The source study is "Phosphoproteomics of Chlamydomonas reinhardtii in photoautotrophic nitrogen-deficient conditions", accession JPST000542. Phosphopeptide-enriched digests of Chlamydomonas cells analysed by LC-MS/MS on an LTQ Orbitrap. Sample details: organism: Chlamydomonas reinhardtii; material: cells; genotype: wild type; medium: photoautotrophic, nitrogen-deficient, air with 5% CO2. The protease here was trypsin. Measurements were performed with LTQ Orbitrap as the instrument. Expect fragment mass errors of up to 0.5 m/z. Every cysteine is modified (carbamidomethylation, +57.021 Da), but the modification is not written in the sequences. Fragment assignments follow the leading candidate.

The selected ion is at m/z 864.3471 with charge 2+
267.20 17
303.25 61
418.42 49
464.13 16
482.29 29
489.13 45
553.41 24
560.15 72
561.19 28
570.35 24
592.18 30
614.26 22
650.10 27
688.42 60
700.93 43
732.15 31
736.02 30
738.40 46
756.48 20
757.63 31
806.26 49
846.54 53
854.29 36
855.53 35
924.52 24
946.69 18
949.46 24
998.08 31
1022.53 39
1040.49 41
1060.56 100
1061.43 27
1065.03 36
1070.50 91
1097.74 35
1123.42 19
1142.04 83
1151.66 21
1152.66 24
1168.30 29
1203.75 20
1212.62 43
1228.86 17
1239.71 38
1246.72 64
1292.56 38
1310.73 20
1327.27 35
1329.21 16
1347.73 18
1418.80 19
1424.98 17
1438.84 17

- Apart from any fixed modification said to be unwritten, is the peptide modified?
  Yes, specifically phosphorylation on S3.

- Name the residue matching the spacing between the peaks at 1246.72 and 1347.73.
  Here the gap is 101.01, a match for threonine (T) with its residue mass of 101.05.

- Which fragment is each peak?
  303.25,y2
418.42,y3
489.13,y4
560.15,y5
688.42,y7
1060.56,y11
1246.72,y13
1347.73,y14
1418.80,y15
482.29,b5
854.29,b9
1040.49,b11
1168.30,b13
1239.71,b14
1310.73,b15
614.26,y6-NH3
464.13,b5-H2O
570.35,b7-H3PO4
650.10,b7-H2O
756.48,b9-H3PO4
1070.50,b13-H3PO4
1212.62,b15-H3PO4
1292.56,b15-H2O
561.19,y5 iso1
1061.43,y11 iso1

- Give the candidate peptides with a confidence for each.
  - AAS[Phospho]ATGEDAADGAAADQR (fairly high, 90%)
- AASAT[Phospho]GEDAADGAAADQR (very low, 10%)
The site of the modification is ambiguous.

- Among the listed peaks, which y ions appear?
  y2, y3, y4, y5, y7, y11, y13, y14 and y15.